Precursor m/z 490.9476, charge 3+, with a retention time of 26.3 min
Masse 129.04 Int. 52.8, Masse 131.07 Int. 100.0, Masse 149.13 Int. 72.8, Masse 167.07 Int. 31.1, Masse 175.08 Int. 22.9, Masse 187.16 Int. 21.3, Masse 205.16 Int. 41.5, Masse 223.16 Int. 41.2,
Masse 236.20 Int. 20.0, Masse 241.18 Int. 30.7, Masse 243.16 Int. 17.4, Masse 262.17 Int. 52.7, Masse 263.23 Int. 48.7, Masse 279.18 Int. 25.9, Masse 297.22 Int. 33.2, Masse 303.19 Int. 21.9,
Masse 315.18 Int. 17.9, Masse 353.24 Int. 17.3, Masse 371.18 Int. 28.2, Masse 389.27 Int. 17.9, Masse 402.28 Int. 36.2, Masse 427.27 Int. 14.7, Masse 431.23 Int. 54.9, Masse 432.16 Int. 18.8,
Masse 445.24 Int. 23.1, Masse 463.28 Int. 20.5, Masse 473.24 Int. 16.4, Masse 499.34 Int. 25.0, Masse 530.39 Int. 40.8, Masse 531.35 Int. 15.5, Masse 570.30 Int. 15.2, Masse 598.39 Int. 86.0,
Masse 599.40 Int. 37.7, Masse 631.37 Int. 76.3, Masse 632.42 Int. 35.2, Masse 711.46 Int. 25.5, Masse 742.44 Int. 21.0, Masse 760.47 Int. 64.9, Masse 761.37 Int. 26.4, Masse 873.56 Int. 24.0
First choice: KVSSPVLETVQQR
Match confidence: 99%
Elemental formula: C63H111N19O21
Mass error: +0.5 ppm
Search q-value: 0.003
From protein: Serine/arginine repetitive matrix protein 2 (Srrm2, Q8BTI8)
Taxon: Mus musculus
Precursor neutral mass: 1469.821 Da
Peak assignments: 175.08: y1, 297.22: b3-H2O, 303.19: y2, 315.18: b3, 402.28: b4, 431.23: y3, 432.16: y3 isotope, 499.34: b5, 530.39: y4, 531.35: y4 isotope, 598.39: b6, 599.40: b6 isotope, 631.37: y5, 632.42: y5 isotope, 711.46: b7, 742.44: y6-H2O, 760.47: y6, 761.37: y6 isotope, 873.56: y7

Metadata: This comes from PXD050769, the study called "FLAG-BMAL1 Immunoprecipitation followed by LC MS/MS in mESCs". This sample is of Mus musculus origin. Experimental condition: strain: embryonic stem cells; material: nuclear extract; genotype: FLAG-BMAL1 expressing; treatment: anti-FLAG immunoprecipitation; extract: anti-FLAG pull-down, on-bead tryptic digest. Proteolytic enzyme: trypsin. Acquisition: HCD on LTQ Orbitrap. MS2 resolution: low (0.5 m/z tolerance).